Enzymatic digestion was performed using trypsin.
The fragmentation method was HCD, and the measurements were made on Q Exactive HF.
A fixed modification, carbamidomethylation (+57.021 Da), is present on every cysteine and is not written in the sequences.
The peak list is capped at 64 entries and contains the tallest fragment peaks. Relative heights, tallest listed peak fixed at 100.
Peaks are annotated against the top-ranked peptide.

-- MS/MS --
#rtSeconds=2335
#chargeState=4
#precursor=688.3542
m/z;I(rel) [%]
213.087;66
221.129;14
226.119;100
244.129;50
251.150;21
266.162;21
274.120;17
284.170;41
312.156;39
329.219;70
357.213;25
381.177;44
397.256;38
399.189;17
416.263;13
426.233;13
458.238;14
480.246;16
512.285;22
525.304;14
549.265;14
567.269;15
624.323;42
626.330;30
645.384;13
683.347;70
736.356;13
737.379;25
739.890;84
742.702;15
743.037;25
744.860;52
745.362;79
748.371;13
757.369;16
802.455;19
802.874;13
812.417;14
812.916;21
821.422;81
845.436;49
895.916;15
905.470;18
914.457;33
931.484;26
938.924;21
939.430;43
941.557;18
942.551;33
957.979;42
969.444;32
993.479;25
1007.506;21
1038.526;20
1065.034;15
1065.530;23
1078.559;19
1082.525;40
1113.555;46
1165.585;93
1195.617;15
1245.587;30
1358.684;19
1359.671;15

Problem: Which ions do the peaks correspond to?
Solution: 284.170 = y2+; 397.256 = y3+; 512.285 = y4+; 1038.526 = y9+; 626.330 = y11++; 683.347 = y12++; 739.890 = y13++; 821.422 = y14++; 914.457 = y15++; 957.979 = y16++; 1007.506 = y17++; 1065.034 = y18++; 1113.555 = y19++; 742.702 = y19+++; 244.129 = b3+; 357.213 = b4+; 525.304 = b6+; 737.379 = b8+; 905.470 = b17++; 266.162 = y2-H2O+; 812.417 = y14-H2O++; 812.916 = y14-NH3++; 226.119 = b3-H2O+; 329.219 = a4+; 213.087 = internal PD; 251.150 = internal LH; 274.120 = internal SW; 312.156 = internal PDV; 381.177 = internal PAPD; 399.189 = internal PDVS; 480.246 = internal PAPDV; 743.037 = y19+++ 13C; 1065.530 = y18++ 13C

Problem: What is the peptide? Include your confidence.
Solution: VSGLPAPDVSWYLNGRPVQSDDLHK [high]

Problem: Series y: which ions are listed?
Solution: y2, y3, y4, y9, y11, y12, y13, y14, y15, y16, y17, y18 and y19.

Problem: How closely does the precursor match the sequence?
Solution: Calc. m/z 688.3529, error +1.9 ppm.